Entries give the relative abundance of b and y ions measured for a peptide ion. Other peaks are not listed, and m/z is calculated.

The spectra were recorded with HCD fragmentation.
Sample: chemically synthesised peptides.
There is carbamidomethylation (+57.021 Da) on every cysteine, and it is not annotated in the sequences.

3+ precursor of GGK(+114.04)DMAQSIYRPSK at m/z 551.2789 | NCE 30
115.050 24 b2
147.113 40 y1
234.145 9 y2
302.131 6 b5(2+)
325.685 8 y5(2+)
331.198 12 y3
337.650 7 b6(2+)
357.188 30 b3
382.227 10 y6(2+)
425.743 24 y7(2+)
472.215 7 b4
487.299 11 y4
489.772 17 y8(2+)
525.291 21 y9(2+)
590.811 21 y10(2+)
603.255 16 b5
648.324 86 y11(2+)
650.362 100 y5
674.293 20 b6
763.446 36 y6
769.393 45 y12(2+)
850.478 89 y7
889.383 12 b8
978.537 17 y8
1049.574 7 y9

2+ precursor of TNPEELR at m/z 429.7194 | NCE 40
175.119 60 y1
216.098 21 b2
288.203 60 y2
322.174 16 y5(2+)
417.246 32 y3
546.288 51 y4
643.341 100 y5

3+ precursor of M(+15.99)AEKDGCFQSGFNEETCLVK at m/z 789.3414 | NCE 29
147.113 44 y1
219.080 43 b2
246.181 21 y2
348.122 23 b3
404.652 15 b7(2+)
478.186 19 b8(2+)
496.740 13 y8(2+)
519.296 18 y4
542.215 17 b9(2+)
570.274 15 y9(2+)
585.731 16 b10(2+)
591.244 19 b5
620.344 29 y5
749.386 46 y6
808.296 51 b7
809.319 16 b14(2+)
878.429 57 y7
955.365 33 b8
992.472 82 y8
1083.423 23 b9
1139.540 35 y9
1196.562 60 y10
1283.594 100 y11

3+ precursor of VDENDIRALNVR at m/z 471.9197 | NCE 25
215.103 8 b2
364.730 1 y6(2+)
421.272 20 y7(2+)
478.785 2 y8(2+)
535.807 9 y9(2+)
573.215 1 b5
600.328 47 y10(2+)
657.842 100 y11(2+)